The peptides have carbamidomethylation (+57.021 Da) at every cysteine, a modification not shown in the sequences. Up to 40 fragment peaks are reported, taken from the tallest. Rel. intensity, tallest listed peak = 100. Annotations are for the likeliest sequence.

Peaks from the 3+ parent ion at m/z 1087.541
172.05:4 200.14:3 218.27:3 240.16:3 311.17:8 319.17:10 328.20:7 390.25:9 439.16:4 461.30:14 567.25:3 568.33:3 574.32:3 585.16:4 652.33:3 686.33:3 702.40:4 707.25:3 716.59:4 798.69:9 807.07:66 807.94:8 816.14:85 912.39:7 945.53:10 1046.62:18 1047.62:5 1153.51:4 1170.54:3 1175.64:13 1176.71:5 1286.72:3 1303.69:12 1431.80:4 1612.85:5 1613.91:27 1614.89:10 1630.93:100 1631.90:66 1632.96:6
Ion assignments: -
Leading candidate: unknown

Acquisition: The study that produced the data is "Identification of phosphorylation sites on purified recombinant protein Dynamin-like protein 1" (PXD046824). The biological source of the sample is Homo sapiens. Sample conditions: material: purified recombinant Drp1 protein; extract: in-gel trypsin digest. Tandem mass spectra were obtained on Orbitrap Fusion. MS2 resolution: low (0.5 m/z tolerance).